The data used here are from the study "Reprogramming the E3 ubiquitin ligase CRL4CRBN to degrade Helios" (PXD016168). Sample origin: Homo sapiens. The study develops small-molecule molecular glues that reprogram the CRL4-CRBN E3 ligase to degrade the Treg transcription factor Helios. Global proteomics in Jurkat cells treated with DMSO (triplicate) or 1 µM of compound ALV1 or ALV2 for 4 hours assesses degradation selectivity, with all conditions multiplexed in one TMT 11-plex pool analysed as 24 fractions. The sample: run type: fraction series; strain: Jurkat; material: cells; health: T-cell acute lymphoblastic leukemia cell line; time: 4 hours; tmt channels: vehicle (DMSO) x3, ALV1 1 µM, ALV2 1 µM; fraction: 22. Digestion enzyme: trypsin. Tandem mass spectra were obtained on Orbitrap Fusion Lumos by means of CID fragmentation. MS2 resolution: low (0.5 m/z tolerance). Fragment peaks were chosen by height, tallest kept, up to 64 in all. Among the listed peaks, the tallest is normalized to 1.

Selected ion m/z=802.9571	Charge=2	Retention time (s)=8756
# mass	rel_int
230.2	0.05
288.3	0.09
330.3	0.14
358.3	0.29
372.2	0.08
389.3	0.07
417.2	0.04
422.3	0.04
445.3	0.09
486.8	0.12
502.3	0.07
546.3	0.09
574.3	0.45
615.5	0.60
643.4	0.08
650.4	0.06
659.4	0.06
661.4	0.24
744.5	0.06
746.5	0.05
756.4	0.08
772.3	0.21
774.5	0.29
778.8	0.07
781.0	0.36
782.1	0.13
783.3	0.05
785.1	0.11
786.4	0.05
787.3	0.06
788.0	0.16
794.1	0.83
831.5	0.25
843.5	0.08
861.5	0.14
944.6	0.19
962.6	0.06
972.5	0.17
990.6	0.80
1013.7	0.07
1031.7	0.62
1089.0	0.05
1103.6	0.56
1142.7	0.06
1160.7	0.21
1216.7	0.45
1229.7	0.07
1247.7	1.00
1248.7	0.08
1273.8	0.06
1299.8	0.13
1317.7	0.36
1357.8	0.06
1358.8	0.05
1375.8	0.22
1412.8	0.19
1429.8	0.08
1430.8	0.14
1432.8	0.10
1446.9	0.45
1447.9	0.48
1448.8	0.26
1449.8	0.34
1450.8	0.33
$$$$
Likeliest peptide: [TMT6plex]-QSESLSELITLR, very strong
Mass error: +0.8 ppm
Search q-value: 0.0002
Stretches of unproven order: none
Ions assigned:
y2: 288.3
a1: 330.3
b1: 358.3
y3: 389.3
a2: 417.2
b2: 445.3
y4: 502.3
a3: 546.3
b3: 574.3
y5: 615.5
b4-H2O: 643.4
b4: 661.4
y6: 744.5
a5: 746.5
b5-H2O: 756.4
b5: 774.5
precursor-H2O^2+: 794.1
y7: 831.5
b6-H2O: 843.5
b6: 861.5
y8: 944.6
a7: 962.6
b7-H2O: 972.5
b7: 990.6
y9-H2O: 1013.7
y9: 1031.7
b8: 1103.6
y10-H2O: 1142.7
y10: 1160.7
b9: 1216.7
y11-H2O: 1229.7
y11: 1247.7
y11 isotope: 1248.7
b10-H2O: 1299.8
b10: 1317.7
b11-H2O: 1412.8
b11: 1430.8